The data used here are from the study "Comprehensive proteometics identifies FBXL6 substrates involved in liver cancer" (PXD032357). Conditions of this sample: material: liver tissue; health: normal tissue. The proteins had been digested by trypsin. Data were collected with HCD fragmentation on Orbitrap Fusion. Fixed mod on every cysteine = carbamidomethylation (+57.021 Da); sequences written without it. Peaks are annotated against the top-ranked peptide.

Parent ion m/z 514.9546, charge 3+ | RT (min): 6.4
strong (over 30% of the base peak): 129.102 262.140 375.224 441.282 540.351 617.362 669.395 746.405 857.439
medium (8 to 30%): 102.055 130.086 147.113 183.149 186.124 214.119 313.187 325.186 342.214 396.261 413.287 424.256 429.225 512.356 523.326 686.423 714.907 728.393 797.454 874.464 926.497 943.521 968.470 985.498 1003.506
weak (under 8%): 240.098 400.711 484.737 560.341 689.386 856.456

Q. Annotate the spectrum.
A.
147.113,y1
262.140,y2
375.224,y3
617.362,y4
746.405,y5
874.464,y6
1003.506,y7
342.214,b3
441.282,b4
540.351,b5
669.395,b6
797.454,b7
926.497,b8
129.102,y1-H2O
130.086,y1-NH3
728.393,y5-H2O
856.456,y6-H2O
857.439,y6-NH3
429.225,y6-NH3++
985.498,y7-H2O
325.186,b3-NH3
424.256,b4-NH3
523.326,b5-NH3
413.287,a4
512.356,a5
186.124,int. VN-CO
214.119,int. VN
313.187,int. VNV
102.055,immonium E

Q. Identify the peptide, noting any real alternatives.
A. KVNVVEQEK[GG]IDK - almost certain, 99%

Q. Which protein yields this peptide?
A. Alpha-enolase (Eno1, P17182), residues 81 to 92; number of other genes with the same peptide: 1.

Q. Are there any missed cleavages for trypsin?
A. Yes, 1; the enzyme did not cut after K1.

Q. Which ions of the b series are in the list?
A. b3, b4, b5, b6, b7 and b8.

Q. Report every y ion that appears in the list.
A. y1, y2, y3, y4, y5, y6 and y7.